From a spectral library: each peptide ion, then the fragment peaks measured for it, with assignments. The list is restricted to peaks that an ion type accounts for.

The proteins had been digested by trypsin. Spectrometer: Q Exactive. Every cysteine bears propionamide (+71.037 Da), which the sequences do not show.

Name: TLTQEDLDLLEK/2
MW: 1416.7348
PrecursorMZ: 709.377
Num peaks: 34
101.072 12 imm Q
129.103 8 y1-18
130.087 5 y1-17
147.113 10 y1
187.145 100 a2
201.123 3 internal DL-28
212.103 5 internal TQ-18
215.139 33 b2
229.118 3 internal DL
230.114 19 internal TQ
258.145 9 y2-18
276.156 11 y2
298.176 3 b3-18
316.187 5 b3
342.202 3 internal LDL
344.147 4 internal DLD
359.157 4 internal TQE
389.240 10 y3
457.230 4 internal DLDL
473.185 3 internal EDLD
474.186 4 internal TQED
502.325 13 y4
542.780 7 y9-18^2
593.797 3 y10-17^2
617.352 10 y5
700.369 4 precursor-18^2
730.438 9 y6
845.463 16 y7
956.491 4 y8-18
974.506 30 y8
1084.559 3 y9-18
1085.542 11 y9-17
1102.566 8 y9
1203.614 22 y10
Est. probability: 0.99

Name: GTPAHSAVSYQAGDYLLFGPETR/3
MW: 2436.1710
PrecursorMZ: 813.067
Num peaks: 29
101.072 26 imm Q
110.072 28 imm H
120.081 42 imm F
136.076 100 imm Y
175.120 28 y1
200.104 13 internal QA
223.107 14 internal SY-28
227.176 10 internal LL
228.134 31 a3
244.093 12 internal AGD
251.103 10 internal SY
276.167 24 y2
292.130 12 internal YQ
464.226 11 b5
502.264 26 y4
542.260 11 y5-17
559.284 85 y5
563.298 12 internal PAHSAV
671.807 10 b14^2
706.353 96 y6
721.367 19 b8
808.393 11 b9
819.439 61 y7
932.526 26 y8
953.451 12 b10-18
1095.591 18 y9
1099.517 10 b11
1267.640 19 y11
1338.676 14 y12
Est. probability: 0.99

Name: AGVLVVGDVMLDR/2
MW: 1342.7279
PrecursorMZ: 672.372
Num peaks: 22
101.071 7 a2
129.066 5 b2
158.092 4 y1-17
175.119 37 y1
185.165 20 internal VL-28
200.139 11 a3
213.160 16 internal VL
228.135 76 b3
270.181 9 internal GVL
272.125 6 internal VGD
313.224 24 a4
341.219 44 b4
369.252 6 internal GVLV
412.294 13 a5
440.288 17 b5
534.272 7 y4
633.340 33 y5
748.365 10 y6
805.389 75 y7
904.457 100 y8
1003.527 51 y9
1116.617 13 y10
Est. probability: 0.99